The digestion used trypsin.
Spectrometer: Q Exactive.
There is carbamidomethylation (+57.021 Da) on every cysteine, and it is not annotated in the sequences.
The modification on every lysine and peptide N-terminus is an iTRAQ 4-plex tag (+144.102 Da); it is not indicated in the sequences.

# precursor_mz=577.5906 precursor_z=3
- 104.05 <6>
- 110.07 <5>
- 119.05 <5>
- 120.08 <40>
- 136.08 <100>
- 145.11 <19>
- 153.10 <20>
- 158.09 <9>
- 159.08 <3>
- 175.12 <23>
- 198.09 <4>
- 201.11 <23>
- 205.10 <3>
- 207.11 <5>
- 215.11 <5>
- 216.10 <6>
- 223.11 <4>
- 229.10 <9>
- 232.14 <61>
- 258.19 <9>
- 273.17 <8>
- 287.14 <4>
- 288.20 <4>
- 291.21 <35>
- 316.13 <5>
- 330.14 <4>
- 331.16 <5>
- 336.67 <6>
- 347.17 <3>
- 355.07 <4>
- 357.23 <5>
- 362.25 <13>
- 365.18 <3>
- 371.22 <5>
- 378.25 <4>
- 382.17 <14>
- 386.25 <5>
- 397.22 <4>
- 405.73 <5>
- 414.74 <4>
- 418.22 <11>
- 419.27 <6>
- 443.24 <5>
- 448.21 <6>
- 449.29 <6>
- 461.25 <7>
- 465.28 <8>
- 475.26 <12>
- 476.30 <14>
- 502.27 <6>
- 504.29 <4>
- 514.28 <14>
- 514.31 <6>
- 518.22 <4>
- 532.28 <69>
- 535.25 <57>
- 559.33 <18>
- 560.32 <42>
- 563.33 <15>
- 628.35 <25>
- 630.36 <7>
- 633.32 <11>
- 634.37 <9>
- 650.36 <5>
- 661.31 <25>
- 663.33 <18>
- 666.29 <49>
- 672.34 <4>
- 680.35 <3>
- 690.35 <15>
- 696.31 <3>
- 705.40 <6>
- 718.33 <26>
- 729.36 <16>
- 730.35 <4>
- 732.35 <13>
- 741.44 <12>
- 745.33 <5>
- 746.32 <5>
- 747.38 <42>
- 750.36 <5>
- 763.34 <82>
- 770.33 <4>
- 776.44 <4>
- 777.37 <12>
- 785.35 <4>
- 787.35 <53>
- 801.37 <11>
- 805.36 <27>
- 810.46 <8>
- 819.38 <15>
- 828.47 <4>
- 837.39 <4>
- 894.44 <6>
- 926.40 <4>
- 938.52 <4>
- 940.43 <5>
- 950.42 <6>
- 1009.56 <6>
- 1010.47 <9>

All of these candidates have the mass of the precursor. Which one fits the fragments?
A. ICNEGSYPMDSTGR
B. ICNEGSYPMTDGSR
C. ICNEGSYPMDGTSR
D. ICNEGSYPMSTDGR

Selected: D, ICNEGSYPMSTDGR.

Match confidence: firm, 99%
What each peak is: 175.12 (y(1)), 232.14 (y(2)), 347.17 (y(3)), 448.21 (y(4)), 535.25 (y(5)), 666.29 (y(6)), 763.34 (y(7)), 382.17 (y(7) 2+), 926.40 (y(8)), 258.19 (b(1)), 418.22 (b(2)), 661.31 (b(4)), 718.33 (b(5)), 805.36 (b(6)), 158.09 (y(1)-NH3), 215.11 (y(2)-NH3), 330.14 (y(3)-NH3), 216.10 (y(4)-NH3 2+), 518.22 (y(5)-NH3), 745.33 (y(7)-H2O), 746.32 (y(7)-NH3), 787.35 (b(6)-H2O), 950.42 (b(7)-H2O), 777.37 (a(6)), 201.11 (PM-CO internal), 229.10 (PM internal), 316.13 (PMS internal), 104.05 (immonium M), 136.08 (immonium Y), 145.11 (whole tag)